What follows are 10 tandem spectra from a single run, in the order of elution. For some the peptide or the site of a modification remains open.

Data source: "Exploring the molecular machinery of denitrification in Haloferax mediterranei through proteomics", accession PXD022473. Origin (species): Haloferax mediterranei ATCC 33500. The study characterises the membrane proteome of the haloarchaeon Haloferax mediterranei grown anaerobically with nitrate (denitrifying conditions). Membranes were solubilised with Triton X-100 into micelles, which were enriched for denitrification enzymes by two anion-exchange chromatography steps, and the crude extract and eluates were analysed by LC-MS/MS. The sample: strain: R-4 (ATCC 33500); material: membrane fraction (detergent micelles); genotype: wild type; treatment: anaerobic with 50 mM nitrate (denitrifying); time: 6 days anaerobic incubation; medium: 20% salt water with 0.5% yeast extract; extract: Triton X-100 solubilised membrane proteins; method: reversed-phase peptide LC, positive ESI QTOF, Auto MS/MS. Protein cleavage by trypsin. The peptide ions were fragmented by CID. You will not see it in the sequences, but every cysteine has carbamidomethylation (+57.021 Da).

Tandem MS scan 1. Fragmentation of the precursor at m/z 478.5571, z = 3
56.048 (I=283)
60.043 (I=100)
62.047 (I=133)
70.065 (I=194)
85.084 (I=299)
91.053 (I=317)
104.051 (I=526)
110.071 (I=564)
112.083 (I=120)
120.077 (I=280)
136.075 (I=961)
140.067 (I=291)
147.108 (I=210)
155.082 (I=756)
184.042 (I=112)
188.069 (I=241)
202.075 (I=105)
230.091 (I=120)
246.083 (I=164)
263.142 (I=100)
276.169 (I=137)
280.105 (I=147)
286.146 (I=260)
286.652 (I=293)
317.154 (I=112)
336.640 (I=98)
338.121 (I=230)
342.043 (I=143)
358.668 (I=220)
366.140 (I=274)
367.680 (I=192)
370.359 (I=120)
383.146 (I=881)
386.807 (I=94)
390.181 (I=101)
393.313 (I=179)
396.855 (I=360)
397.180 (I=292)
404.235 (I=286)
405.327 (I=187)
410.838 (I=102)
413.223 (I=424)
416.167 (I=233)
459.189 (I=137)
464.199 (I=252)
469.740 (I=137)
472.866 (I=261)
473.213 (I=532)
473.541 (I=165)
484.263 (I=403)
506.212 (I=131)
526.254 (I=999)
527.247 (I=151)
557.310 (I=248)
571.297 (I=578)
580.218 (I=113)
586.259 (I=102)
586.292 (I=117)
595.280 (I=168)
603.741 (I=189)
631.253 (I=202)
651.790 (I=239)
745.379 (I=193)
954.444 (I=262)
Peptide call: MNHPGYYSAHTR
Confidence: 90%
PTMs: none; Theoretical neutral mass: 1432.6306 Da; Precursor mass error: +13.1 ppm; Share of listed intensity explained: 50%; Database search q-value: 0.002; Order not fixed by the main ion series: G5-Y6, T11-R12
Peak assignments:
60.04: imm. S
70.07: imm. P
104.05: imm. M
110.07: imm. H
136.08: imm. Y
155.08: int(PG)
276.17: y2
286.15: y5 2+
367.68: y6 2+
383.15: b3
396.86: y10 3+
397.18: int(SAHT)
413.22: y3
472.87: precursor-NH3 3+
484.26: y4
526.25: y9 2+
571.30: y5
586.26: y10-NH3 2+
651.79: y11 2+
954.44: y8

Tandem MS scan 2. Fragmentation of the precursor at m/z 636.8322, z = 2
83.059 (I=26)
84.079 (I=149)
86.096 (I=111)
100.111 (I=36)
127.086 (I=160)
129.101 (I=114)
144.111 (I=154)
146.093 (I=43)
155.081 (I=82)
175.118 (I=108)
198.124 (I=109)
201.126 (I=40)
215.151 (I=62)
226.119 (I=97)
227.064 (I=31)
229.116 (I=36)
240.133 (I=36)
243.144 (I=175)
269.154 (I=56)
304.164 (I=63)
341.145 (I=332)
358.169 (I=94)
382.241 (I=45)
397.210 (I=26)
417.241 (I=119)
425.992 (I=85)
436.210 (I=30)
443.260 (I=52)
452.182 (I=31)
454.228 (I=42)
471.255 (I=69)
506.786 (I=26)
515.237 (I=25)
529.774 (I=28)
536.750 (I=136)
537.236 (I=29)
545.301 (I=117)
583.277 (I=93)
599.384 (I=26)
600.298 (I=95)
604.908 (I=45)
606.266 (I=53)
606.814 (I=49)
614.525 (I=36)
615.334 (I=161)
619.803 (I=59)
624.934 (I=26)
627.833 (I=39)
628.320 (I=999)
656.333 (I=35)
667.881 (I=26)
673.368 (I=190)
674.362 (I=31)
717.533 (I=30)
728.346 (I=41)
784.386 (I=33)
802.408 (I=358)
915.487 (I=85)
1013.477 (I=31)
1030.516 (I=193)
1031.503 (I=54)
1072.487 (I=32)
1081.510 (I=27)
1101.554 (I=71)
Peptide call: [Carbamyl]-KADIEQQIER
Confidence: 65%
Also possible: K[Carbamyl]ADIEQQIER (25%)
The peaks do not settle the modification site.
Peak assignments, taking the likeliest candidate:
84.08: imm. K-NH3
86.10: imm. L/I
144.11: a1
175.12: y1
215.15: a2
226.12: b2-NH3
229.12: int(DI)
243.14: b2
304.16: y2
341.15: b3-NH3
358.17: b3
417.24: y3
443.26: a4
454.23: b4-NH3
471.26: b4
545.30: y4
583.28: b5-NH3
600.30: b5
627.83: precursor-H2O 2+
628.32: precursor-NH3 2+
656.33: y5-NH3
673.37: y5
728.35: b6
784.39: y6-H2O
802.41: y6
915.49: y7
1013.48: y8-NH3
1030.52: y8
1081.51: b9-NH3
1101.55: y9

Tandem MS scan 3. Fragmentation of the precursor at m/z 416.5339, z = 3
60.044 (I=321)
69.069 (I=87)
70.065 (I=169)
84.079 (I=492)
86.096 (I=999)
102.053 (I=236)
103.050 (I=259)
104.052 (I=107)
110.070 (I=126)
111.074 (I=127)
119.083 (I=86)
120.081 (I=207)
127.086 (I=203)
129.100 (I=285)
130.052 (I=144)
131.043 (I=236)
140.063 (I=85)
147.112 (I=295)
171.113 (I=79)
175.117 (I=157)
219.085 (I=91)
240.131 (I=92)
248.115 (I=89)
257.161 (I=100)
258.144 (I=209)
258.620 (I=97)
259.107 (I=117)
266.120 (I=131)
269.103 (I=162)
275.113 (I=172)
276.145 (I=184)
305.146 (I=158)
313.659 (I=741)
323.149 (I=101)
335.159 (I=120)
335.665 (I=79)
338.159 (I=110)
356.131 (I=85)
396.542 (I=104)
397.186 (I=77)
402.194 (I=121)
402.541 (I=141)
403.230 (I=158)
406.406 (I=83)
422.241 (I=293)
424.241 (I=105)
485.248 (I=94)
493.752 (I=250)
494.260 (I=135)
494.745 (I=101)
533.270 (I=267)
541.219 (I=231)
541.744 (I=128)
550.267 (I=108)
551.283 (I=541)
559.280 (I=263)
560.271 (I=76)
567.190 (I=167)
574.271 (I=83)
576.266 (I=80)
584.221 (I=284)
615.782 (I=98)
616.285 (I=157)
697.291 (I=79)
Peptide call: [Carbamyl]-SMHQGIEFQK
Confidence: 80%
Peak assignments:
60.04: imm. S
84.08: imm. K-NH3
86.10: imm. L/I
102.05: imm. E
103.05: a1
104.05: imm. M
110.07: imm. H
120.08: imm. F
129.10: y1-H2O
131.04: b1
147.11: y1
171.11: int(GI)
257.16: y2-H2O
258.14: y2-NH3
276.15: y4 2+
422.24: y3
485.25: y8-NH3 2+
493.75: y8 2+
533.27: y4-H2O
550.27: y9-H2O 2+
551.28: y4
559.28: y9 2+
567.19: b5-NH3
584.22: b5

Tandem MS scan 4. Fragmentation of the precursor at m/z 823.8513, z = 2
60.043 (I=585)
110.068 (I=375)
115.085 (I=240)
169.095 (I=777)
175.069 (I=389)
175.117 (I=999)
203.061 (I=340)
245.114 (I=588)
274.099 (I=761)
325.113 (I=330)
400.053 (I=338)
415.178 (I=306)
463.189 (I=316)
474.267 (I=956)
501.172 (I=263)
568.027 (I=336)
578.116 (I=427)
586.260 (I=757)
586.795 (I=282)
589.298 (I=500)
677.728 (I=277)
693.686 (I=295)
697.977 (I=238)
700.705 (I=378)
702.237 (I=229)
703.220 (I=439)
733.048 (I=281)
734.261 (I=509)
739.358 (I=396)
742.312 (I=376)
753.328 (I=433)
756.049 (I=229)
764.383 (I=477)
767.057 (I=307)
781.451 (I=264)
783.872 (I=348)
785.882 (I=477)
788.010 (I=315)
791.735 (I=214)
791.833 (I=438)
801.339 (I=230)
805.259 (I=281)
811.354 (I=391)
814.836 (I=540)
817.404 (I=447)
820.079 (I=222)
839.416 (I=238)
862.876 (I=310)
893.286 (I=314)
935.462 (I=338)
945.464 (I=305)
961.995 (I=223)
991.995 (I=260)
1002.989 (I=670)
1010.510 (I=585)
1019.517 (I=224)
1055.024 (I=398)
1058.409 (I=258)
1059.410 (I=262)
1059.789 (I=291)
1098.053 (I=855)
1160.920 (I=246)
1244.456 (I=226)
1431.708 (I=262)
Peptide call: SNESFDAAVDDAIDR with a sodium ion in place of a proton (+21.982 Da); the site is not settled
Confidence: 25%
Peak assignments:
60.04: imm. S
175.12: y1
325.11: a3
474.27: y4
589.30: y5
702.24: b6
814.84: precursor-H2O 2+
945.46: y9
1058.41: b10
1059.41: b10 isotope
1244.46: b12

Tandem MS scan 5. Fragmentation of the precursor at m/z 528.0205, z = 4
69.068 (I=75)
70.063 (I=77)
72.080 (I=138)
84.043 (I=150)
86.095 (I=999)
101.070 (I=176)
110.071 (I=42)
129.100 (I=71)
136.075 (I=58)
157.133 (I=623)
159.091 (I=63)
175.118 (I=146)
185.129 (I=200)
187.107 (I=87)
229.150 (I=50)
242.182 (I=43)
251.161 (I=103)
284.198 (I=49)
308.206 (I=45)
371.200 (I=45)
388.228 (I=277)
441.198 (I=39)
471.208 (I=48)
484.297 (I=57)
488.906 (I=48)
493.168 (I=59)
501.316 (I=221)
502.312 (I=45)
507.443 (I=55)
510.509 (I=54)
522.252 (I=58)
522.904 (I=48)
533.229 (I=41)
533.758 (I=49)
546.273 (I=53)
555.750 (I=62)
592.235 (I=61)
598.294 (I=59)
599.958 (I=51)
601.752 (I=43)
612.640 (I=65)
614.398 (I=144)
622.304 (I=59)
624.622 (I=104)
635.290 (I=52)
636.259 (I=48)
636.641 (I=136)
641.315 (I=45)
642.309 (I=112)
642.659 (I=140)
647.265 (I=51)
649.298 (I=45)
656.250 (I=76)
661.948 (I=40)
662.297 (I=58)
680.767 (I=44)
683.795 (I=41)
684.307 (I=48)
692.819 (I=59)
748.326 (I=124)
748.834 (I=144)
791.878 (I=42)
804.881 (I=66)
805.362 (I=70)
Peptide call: AIQTLKDDDIDTQLINVR with a calcium ion in place of two protons (+37.947 Da) (unlocalised)
Confidence: 40%
Peak assignments:
72.08: imm. V
84.04: imm. Q-NH3
86.10: imm. L/I
101.07: imm. Q
157.13: a2
175.12: y1
185.13: b2
251.16: y4 2+
371.20: y3-NH3
388.23: y3
484.30: y4-NH3
501.32: y4
614.40: y5
642.31: y16 3+
684.31: b12 2+
748.33: b13 2+
748.83: b13 2+ isotope
791.88: y13 2+
804.88: b14 2+

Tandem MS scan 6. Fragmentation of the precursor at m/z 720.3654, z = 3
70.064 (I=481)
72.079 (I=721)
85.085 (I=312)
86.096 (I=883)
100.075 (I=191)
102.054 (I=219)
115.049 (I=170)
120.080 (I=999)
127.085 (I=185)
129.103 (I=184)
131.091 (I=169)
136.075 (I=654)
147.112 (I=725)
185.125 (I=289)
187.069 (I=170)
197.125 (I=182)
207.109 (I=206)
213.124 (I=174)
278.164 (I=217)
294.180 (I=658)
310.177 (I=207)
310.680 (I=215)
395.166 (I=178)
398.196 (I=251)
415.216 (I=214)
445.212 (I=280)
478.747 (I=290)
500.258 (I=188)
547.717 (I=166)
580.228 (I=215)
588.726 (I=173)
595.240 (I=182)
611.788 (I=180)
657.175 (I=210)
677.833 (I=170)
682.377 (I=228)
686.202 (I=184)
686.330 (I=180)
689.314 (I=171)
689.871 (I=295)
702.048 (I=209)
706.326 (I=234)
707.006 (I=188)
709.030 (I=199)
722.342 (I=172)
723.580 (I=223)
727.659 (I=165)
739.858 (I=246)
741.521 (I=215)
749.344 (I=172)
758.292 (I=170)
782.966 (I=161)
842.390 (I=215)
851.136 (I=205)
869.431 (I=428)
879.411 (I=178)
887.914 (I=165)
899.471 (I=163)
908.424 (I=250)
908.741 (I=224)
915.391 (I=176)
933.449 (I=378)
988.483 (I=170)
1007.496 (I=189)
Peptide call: no reliable match

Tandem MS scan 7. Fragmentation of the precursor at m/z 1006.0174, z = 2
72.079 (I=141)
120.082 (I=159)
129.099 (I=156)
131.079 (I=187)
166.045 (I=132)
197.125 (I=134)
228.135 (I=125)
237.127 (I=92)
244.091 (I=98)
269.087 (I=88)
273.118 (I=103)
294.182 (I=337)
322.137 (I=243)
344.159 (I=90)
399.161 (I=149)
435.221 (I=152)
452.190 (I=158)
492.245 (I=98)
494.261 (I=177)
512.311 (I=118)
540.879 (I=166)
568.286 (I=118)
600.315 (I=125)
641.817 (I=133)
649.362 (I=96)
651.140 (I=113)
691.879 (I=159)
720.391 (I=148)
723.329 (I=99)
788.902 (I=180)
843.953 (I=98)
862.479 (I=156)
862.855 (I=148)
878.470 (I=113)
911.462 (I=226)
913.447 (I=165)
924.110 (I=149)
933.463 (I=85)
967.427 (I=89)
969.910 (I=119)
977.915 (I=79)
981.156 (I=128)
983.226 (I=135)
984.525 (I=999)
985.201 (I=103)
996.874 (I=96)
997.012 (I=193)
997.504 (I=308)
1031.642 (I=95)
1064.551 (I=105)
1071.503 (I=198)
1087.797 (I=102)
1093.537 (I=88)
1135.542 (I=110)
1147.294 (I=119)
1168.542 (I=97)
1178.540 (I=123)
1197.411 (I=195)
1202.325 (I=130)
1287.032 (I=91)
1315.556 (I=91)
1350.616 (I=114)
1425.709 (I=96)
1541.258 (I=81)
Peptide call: TYGILTAIHK[Carbamyl]FNDEAFK
Confidence: 75%
Peak assignments:
120.08: imm. F
237.13: a2
294.18: y2
322.14: b3
435.22: b4
494.26: y4
649.36: b6
720.39: b7
723.33: y6
788.90: y13 2+
997.01: precursor-H2O 2+
997.50: precursor-NH3 2+
1178.54: y9

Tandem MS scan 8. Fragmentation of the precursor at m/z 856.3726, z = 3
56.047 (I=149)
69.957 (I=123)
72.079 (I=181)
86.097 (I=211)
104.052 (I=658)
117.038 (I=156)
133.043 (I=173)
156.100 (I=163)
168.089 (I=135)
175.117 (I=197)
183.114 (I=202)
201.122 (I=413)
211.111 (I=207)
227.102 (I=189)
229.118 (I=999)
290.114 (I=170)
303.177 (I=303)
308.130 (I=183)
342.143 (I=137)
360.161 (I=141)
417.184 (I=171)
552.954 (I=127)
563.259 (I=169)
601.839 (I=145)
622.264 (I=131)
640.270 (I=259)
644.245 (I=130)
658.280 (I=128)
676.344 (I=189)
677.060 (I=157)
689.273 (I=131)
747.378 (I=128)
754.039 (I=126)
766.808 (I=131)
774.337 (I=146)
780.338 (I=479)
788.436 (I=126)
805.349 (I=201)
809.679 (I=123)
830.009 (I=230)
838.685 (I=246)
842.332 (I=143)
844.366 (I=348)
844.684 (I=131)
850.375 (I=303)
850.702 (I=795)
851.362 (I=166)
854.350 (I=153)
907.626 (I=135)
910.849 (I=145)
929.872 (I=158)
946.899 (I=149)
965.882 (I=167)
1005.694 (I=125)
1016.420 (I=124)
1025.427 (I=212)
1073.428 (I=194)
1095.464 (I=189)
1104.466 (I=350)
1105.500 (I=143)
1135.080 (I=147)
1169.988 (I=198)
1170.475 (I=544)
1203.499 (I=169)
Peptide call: no confident match

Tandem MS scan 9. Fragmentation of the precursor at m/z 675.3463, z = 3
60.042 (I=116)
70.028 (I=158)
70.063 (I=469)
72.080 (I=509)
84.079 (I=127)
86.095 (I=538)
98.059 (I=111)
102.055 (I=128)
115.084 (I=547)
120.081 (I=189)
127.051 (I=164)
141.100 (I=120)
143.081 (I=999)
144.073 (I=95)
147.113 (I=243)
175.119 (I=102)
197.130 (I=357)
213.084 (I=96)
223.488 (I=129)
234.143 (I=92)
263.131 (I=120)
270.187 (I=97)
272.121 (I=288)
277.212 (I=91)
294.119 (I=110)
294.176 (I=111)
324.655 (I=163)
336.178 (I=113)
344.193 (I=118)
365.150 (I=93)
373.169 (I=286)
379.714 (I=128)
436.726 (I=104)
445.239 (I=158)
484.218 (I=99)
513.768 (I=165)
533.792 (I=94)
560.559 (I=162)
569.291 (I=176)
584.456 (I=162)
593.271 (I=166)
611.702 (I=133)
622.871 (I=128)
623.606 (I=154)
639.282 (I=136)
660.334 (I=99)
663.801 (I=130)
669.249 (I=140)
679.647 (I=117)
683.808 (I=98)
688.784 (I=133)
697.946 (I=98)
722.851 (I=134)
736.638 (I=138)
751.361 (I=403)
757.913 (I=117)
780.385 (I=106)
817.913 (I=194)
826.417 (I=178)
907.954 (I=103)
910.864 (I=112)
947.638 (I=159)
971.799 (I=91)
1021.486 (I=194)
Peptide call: [Carbamyl]-VETPVFTSVGNVVNDEFK
Confidence: 40%
Peak assignments:
70.06: imm. P
72.08: imm. V
102.06: imm. E
120.08: imm. F
143.08: b1
147.11: y1
272.12: b2
294.18: y2
344.19: int(PVF)
373.17: b3
569.29: b5
751.36: y6
817.91: y15-NH3 2+
826.42: y15 2+
1021.49: y9

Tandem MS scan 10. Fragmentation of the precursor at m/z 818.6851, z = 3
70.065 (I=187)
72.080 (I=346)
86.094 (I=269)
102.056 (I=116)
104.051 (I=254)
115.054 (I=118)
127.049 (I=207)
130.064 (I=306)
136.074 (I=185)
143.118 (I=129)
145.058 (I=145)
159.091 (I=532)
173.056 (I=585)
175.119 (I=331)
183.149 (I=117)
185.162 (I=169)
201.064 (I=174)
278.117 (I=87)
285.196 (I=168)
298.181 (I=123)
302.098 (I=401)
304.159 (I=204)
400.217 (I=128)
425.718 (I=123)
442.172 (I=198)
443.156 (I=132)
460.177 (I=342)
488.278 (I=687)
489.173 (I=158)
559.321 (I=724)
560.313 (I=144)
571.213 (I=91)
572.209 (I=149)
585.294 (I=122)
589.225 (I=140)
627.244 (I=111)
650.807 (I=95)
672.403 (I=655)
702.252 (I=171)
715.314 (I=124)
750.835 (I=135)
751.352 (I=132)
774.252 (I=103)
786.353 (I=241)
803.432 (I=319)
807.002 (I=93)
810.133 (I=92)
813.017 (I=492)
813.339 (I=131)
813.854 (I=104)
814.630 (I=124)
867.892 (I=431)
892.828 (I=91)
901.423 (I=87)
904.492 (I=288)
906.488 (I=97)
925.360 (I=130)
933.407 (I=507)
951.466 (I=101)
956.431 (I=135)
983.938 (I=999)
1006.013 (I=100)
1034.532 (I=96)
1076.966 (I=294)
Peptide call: none found